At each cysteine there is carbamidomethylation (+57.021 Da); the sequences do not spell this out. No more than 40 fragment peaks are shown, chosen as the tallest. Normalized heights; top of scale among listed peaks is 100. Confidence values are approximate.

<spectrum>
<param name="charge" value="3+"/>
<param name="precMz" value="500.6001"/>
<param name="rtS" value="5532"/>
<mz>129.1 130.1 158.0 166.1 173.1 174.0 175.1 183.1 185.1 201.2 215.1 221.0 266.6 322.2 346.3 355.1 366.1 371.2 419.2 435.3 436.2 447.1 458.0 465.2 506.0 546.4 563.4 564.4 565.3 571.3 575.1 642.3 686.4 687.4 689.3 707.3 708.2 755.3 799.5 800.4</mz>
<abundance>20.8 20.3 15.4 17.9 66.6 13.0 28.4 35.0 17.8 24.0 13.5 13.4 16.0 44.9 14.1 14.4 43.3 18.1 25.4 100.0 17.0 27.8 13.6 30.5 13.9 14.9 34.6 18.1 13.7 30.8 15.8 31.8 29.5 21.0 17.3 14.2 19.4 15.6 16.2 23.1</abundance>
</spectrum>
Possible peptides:
1. EVHVIEETQLFR	99%
PTMs: none | Chemical formula: C67H106N18O21 | Precursor mass error: +0.3 ppm | Share of listed intensity explained: 40% | Taxon: Mus musculus | Observed mass: 1498.778 Da
Fragment assignments: y1 at 175.1; a2 at 201.2; y2 at 322.2; b3 at 366.1; y3 at 435.3; y3 M+1 at 436.2; b4-H2O at 447.1; b4 at 465.2; y4 at 563.4; y11 2+ at 686.4; b6 at 707.3

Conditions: Sample species: Mus musculus. Enzyme: trypsin. Low-resolution MS/MS; allow 0.5 m/z on fragment masses.